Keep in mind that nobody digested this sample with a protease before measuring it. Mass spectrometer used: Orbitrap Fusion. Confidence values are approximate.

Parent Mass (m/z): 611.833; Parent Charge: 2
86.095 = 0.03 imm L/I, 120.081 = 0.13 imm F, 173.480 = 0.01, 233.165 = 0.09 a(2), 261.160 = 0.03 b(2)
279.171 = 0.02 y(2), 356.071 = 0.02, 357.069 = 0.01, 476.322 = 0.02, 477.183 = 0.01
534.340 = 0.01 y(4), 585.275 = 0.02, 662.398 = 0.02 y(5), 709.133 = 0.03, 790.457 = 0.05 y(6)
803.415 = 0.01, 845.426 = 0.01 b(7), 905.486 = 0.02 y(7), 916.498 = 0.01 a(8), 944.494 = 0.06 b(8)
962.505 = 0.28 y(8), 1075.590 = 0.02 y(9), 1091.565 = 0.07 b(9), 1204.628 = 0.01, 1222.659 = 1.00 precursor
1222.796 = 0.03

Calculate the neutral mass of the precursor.
1221.651 Da, which is the difference m/z − 1.00728 multiplied by 2.

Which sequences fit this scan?
1. FLGDQQRVFL | confident

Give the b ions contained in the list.
b2, b7, b8 and b9.

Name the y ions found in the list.
y2, y4, y5, y6, y7, y8 and y9.